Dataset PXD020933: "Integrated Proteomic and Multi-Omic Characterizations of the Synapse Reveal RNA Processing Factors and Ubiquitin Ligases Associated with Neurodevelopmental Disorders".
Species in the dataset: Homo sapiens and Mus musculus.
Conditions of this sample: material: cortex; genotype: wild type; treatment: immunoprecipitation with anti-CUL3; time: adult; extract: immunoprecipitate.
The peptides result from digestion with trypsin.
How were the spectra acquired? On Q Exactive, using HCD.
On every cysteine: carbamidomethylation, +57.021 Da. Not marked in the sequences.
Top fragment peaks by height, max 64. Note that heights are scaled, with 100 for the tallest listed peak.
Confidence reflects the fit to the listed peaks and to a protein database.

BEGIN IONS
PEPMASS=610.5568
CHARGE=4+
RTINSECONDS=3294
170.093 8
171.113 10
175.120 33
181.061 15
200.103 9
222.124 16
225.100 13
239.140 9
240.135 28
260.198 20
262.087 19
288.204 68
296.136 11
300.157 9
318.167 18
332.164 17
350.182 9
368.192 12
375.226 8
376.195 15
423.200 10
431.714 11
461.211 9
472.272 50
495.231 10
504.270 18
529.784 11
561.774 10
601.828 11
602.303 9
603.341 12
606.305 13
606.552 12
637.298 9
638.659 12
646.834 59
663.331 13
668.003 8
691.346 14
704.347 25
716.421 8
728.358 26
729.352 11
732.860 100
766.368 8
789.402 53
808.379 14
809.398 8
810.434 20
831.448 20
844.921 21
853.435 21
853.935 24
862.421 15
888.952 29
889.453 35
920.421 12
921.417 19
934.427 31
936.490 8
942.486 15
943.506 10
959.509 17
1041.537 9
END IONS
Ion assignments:
171.113 internal-LG
175.120 y1
200.103 internal-QA
222.124 b2-H2O
225.100 internal-SH
240.135 b2
288.204 y2
296.136 internal-ASH
332.164 b6^2
350.182 b3-H2O
368.192 b3
423.200 b8-NH3^2
431.714 b8^2
472.272 y7^2
529.784 y8^2
606.305 p-NH3^4
606.552 p-NH3^4 13C
638.659 y16^3
646.834 y10^2
663.331 b6
691.346 y18^3
704.347 y11^2
732.860 y12^2
789.402 y13^2
844.921 y14-NH3^2
853.435 y14^2
853.935 y14^2 13C
862.421 b8
888.952 y15^2
889.453 y15^2 13C
1041.537 y8-NH3
Likeliest peptide: (pyro)-QKQASHAQLGDAYDQEIRELR, 0.99
Modifications: cyclisation to pyroglutamate on the N-terminus | Formula: C103H163N33O36 | Calculated monoisotopic mass: 2438.1938 Da | Mass error: +1.7 ppm | Intensity explained: 63% | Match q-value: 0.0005